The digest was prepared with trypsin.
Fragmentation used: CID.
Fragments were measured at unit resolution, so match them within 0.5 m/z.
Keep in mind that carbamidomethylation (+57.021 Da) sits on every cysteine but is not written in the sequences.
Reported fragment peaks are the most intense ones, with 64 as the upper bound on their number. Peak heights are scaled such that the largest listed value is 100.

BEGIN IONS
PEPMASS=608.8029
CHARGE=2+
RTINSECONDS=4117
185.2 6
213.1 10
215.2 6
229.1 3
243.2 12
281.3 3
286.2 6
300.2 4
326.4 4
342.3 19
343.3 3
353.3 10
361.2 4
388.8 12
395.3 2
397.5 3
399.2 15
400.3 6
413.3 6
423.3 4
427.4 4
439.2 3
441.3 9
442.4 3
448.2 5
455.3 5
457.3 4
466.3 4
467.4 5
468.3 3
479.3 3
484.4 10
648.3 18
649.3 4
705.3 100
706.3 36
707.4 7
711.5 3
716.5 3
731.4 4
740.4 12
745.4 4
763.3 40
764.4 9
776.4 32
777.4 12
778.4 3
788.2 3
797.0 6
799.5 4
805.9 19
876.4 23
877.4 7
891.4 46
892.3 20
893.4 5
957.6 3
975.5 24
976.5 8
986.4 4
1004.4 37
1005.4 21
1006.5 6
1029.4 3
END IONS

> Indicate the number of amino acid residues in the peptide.
Length: 11 residues.

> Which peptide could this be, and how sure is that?
VLLDAPCSGER
Match confidence: 99%

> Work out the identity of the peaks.
361.2 (y(3)), 448.2 (y(4)), 705.3 (y(6)), 353.3 (y(6)^2), 776.4 (y(7)), 388.8 (y(7)^2), 891.4 (y(8)), 1004.4 (y(9)), 213.1 (b(2)), 441.3 (b(4)), 286.2 (y(2)-H2O), 986.4 (y(9)-H2O), 423.3 (b(4)-H2O), 185.2 (a(2)), 413.3 (a(4)), 484.4 (a(5)), 442.4 (b(4)+i), 706.3 (y(6)+i), 777.4 (y(7)+i), 892.3 (y(8)+i), 1005.4 (y(9)+i)

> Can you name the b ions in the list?
b2 and b4.

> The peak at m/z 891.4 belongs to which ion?
m/z 891.4 is due to y(8), that is, the last 8 residues (DAPCSGER), charge 1+.